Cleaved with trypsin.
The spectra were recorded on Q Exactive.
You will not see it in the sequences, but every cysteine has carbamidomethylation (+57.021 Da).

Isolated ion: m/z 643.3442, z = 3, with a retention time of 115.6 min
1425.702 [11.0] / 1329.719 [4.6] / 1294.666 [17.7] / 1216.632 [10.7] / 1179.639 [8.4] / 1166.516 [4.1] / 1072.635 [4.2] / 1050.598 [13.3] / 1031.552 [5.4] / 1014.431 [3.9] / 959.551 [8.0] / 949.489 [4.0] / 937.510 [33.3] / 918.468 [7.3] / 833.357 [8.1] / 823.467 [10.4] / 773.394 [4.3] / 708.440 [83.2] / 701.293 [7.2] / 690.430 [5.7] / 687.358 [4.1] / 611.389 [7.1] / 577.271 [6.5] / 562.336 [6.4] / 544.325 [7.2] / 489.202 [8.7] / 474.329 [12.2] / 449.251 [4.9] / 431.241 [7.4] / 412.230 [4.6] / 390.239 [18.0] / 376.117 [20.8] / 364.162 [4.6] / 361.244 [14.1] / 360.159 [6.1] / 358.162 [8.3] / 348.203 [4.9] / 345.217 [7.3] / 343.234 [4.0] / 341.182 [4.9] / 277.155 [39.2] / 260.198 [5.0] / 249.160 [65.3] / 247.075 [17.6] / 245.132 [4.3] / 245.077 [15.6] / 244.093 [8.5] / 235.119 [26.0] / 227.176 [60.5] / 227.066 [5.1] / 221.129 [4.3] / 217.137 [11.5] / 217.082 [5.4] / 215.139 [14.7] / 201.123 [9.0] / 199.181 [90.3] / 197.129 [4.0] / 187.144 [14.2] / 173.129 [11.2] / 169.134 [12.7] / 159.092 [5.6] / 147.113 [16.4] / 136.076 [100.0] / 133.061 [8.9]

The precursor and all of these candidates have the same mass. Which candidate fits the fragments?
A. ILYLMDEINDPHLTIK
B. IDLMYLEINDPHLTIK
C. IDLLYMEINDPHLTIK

Result: A, ILYLMDEINDPHLTIK.

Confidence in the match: 0.99
Peak annotations:
m/z 136.076: imm Y
m/z 199.181: a2
m/z 708.440: y6
m/z 249.160: internal-LY-CO
m/z 227.176: b2
m/z 277.155: internal-LY
m/z 937.510: y8
m/z 235.119: internal-PH
m/z 376.117: internal-MDE
m/z 390.239: b3
m/z 1294.666: y11
m/z 247.075: internal-MD
m/z 147.113: y1
m/z 245.077: internal-DE
m/z 215.139: internal-LT
m/z 187.144: internal-LT-CO
m/z 361.244: y3
m/z 1050.598: y9
m/z 474.329: y4
m/z 217.137: internal-LM-CO
m/z 1425.702: y12
m/z 823.467: y7
m/z 489.202: internal-LMDE
m/z 1179.639: y10
m/z 358.162: internal-DEI
m/z 611.389: y5
m/z 562.336: internal-PHLTI
m/z 360.159: internal-LMD
m/z 690.430: y6-H2O
m/z 217.082: internal-DE-CO
m/z 227.066: internal-DE-H2O
m/z 260.198: y2
m/z 449.251: internal-PHLT
m/z 348.203: internal-PHL
m/z 245.132: internal-LM
m/z 343.234: y3-H2O
m/z 197.129: internal-LT-H2O